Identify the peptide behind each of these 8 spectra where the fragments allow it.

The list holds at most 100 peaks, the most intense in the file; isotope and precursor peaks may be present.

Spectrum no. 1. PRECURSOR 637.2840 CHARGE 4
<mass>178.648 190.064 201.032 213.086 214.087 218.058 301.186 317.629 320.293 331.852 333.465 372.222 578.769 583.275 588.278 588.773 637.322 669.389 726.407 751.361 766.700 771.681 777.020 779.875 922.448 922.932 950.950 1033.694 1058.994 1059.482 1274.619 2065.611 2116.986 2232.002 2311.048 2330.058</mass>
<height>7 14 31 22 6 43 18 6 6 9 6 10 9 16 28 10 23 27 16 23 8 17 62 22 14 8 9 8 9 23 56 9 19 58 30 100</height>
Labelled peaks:
301.186: y3 +GPK
372.222: y4 +A
669.389: y7 +PTV
779.875: y14(2+)
922.448: y17(2+) +DGI
950.950: y18(2+) +G
2116.986: y20 +TD
1058.994: y20(2+)
2232.002: y21 +D
777.020: y22(3+) +P
218.058: b2 +GC[Carbamidomethyl]
2311.048: y22-H2O
190.064: a2
213.086: int(PD)
214.087: int(PD) M+1
Peptide matches: {"GC[Carbamidomethyl]PDTDGDGIADKD[Carbamidomethyl]DKC[Carbamidomethyl]PTVAGPK": "5%", "GC[Carbamidomethyl]PDTDGDGIADKDD[Carbamidomethyl]KC[Carbamidomethyl]PTVAGPK": "5%", "GC[Carbamidomethyl]PDTDGDGIAD[Carbamidomethyl]KDDKC[Carbamidomethyl]PTVAGPK": "5%", "GC[Carbamidomethyl]PDTDGDGIADKDDK[Carbamidomethyl]C[Carbamidomethyl]PTVAGPK": "5%", "other": "80%"}
The fragments leave the site open.

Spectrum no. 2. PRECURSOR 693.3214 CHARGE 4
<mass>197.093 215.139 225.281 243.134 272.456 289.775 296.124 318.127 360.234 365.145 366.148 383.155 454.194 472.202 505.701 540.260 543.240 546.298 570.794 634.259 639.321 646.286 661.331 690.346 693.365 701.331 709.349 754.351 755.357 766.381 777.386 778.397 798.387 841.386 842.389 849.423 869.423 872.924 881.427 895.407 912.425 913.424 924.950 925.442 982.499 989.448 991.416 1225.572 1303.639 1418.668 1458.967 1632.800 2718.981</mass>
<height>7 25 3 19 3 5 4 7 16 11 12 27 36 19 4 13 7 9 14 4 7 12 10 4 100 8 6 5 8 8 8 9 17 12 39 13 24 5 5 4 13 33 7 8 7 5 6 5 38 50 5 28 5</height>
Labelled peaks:
360.234: y3 +GKR
546.298: y5 +AD
661.331: y6 +N[Deamidated]
798.387: y7 +H
869.423: y8 +A
982.499: y9 +I
570.794: y11(2+) +GT
1303.639: y12 +Y
1418.668: y13 +D
766.381: y14(2+) +I
1632.800: y15 +T
881.427: y16(2+) +E
924.950: y17(2+) +S
989.448: y18(2+) +E
243.134: b2 +IE
646.286: b7
701.331: y13-NH3(2+)
872.924: y16-NH3(2+)
991.416: b10-H2O
215.139: a2
366.148: int(M[Oxidation]AF)
Peptide matches: {"IEGAGM[Oxidation]AFESETIDYGTIAHN[Deamidated]ADGKR": "99%"}
From protein: DUF1573 domain-containing protein (Fjoh_1722, A5FJ62)

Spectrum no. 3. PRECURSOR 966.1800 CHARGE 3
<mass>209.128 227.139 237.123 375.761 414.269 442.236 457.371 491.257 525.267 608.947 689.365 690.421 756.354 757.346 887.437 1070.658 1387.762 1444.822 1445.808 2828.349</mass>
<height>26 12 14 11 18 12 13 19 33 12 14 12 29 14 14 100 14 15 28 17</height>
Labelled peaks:
414.269: y4
690.421: y6 +YI
1070.658: y10
1387.762: y13 +DTT
1444.822: y14 +G
227.139: b2 +[Acetyl]-LA
442.236: b4 +NT
887.437: b9
209.128: b2-H2O
525.267: b5-H2O
756.354: b8-H2O
757.346: b8-NH3
Peptide matches: {"[Acetyl]-LANTTSSGISTITYGDTTPALVYIAPVK": "40%", "other": "60%"}

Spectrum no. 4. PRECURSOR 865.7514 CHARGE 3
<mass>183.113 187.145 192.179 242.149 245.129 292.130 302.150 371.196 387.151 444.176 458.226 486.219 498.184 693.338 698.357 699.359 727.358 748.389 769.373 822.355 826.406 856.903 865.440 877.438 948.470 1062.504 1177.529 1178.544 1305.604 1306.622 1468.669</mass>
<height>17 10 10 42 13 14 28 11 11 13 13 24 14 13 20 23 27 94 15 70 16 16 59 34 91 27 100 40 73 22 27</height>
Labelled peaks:
748.389: y7
877.438: y8 +E
948.470: y9 +A
1062.504: y10 +N
1177.529: y11 +N[Deamidated]
1305.604: y12 +Q
1468.669: y13 +Y
856.903: y15(2+) +PF
242.149: b2 +LQ
371.196: b3 +E
727.358: b7
245.129: int(PF)
292.130: int(YQ)
302.150: int(GPF)
387.151: int(EADA)
Peptide matches: {"LQEADAVVGPFYQN[Deamidated]NAESTANSLR": "70%", "LQEADAVVGPFYQNN[Deamidated]AESTANSLR": "15%", "other": "15%"}
The fragments leave the site open.

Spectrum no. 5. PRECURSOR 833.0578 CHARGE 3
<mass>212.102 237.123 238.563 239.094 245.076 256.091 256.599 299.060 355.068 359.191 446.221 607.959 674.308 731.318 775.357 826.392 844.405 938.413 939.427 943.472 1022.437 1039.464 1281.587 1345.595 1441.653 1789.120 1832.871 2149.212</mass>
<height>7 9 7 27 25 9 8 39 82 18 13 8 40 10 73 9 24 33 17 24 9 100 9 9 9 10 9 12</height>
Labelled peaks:
359.191: y3 +PDK
446.221: y4 +S
674.308: y6 +NN
775.357: y7 +T
938.413: y8 +Y
1039.464: y9 +T
1281.587: y11 +EI
731.318: b7
844.405: b8 +I
943.472: b9 +V
1345.595: b13
1022.437: y9-NH3
939.427: y17-H2O(2+)
826.392: b8-H2O
1441.653: b14-NH3
245.076: int(DE)
Peptide matches: {"LN[Deamidated]GTTNEIVGTDEITYTNNSPDK": "85%", "LNGTTN[Deamidated]EIVGTDEITYTNNSPDK": "10%"}
The fragments leave the site open.

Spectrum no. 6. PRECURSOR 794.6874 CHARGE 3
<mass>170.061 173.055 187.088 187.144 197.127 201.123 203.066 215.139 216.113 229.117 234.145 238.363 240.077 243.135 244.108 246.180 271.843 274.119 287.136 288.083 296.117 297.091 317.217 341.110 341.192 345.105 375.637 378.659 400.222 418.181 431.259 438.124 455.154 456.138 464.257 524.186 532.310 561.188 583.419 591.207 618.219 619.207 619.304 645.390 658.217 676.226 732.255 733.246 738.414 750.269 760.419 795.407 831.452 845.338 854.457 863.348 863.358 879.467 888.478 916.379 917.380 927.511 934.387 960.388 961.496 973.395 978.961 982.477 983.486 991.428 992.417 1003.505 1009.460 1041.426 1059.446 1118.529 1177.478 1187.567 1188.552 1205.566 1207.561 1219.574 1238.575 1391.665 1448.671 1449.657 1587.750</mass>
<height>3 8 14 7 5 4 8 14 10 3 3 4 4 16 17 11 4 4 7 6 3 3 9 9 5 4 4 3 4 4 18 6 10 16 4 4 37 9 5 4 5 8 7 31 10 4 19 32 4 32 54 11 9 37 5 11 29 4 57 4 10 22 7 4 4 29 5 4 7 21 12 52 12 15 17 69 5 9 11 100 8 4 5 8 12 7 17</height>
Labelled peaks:
246.180: y2 +VK
317.217: y3 +A
431.259: y4 +N
532.310: y5 +T
645.390: y6 +I
760.419: y7 +D
831.452: y8 +A
888.478: y9 +G
1003.505: y10 +D
1118.529: y11 +D
1205.566: y12 +S
1391.665: y13 +W
1448.671: y14 +G
750.269: b8
863.358: b9 +I
934.387: b10 +A
991.428: b11 +G
1177.478: b12 +W
1187.567: y12-H2O
1188.552: y12-NH3
341.110: b4-NH3
455.154: b5-H2O
456.138: b5-NH3
618.219: b6-H2O
619.207: b6-NH3
676.226: b7-NH3
732.255: b8-H2O
733.246: b8-NH3
845.338: b9-H2O
916.379: b10-H2O
917.380: b10-NH3
973.395: b11-H2O
173.055: int(GN[Deamidated])
187.144: int(IT-CO)
197.127: int(IT-H2O)
201.123: int(DI-CO)
203.066: int(SD)
215.139: int(IT)
216.113: int(GW-CO)
229.117: int(DI)
244.108: int(GW)
274.119: int(WS)
287.136: int(TNA)
288.083: int(N[Deamidated]GD)
345.105: int(GN[Deamidated]GD)
400.222: int(ITNA)
Peptide matches: {"QGN[Deamidated]GDYGGIAGWSDDGADITNAVK": "99%"}

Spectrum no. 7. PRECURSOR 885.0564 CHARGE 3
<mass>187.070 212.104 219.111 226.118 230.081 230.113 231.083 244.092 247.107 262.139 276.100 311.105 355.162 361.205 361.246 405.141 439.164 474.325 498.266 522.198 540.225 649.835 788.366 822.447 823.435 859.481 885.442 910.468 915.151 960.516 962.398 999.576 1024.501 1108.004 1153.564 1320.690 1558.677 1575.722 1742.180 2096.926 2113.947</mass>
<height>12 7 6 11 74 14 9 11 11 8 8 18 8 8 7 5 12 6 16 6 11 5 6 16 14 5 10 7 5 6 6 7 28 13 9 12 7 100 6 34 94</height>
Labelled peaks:
262.139: y2 +DK
361.205: y3 +V
498.266: y4 +H
823.435: y7 +PIN[Deamidated]
910.468: y8 +S
1024.501: y9 +N
2113.947: y19
1108.004: y20(2+) +T
311.105: b2 +YM[Oxidation]
439.164: b3 +Q
2096.926: y19-NH3
247.107: b2-CH4SO
522.198: b4-H2O
212.104: int(QT-H2O)
226.118: int(PQ)
230.113: int(QT)
244.092: int(EN)
276.100: int(M[Oxidation]Q)
355.162: int(PQE)
Peptide matches: {"YM[Oxidation]QTPQENASGYDQNSPIN[Deamidated]HVDK": "75%", "YM[Oxidation]QTPQENASGYDQN[Deamidated]SPINHVDK": "10%", "other": "15%"}
The fragments leave the site open.

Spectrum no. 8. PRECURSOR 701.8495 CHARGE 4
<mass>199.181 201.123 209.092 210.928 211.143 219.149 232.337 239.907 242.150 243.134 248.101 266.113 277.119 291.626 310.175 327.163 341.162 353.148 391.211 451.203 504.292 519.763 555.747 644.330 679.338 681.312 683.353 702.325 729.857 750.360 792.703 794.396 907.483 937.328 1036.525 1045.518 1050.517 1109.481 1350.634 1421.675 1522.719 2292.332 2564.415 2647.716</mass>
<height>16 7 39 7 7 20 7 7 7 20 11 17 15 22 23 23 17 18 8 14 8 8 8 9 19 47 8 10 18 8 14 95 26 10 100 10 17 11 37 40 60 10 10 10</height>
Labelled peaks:
310.175: y2 +YK
1109.481: y9
1350.634: y12 +AGI
1421.675: y13 +A
1522.719: y14 +T
451.203: b3 +[Acetyl]-RDH
291.626: b4(2+) +M
681.312: b5 +V
341.162: b5(2+)
794.396: b6 +L
907.483: b7 +L
1036.525: b8 +E
683.353: b11-H2O(2+)
201.123: int(VT)
242.150: int(AGI)
243.134: int(LE)
277.119: int(EF)
Peptide matches: {"[Acetyl]-RDHMVLLEFVTAAGITHGM[Oxidation]DELYK": "25%", "other": "75%"}

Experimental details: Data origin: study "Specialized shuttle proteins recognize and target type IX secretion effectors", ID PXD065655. organism=Flavobacterium johnsoniae. For digestion, trypsin was used. Acquisition was done on Q Exactive Plus. These are deconvoluted peaks, so an ion of higher charge, the precursor included, can appear at its 1+ m/z.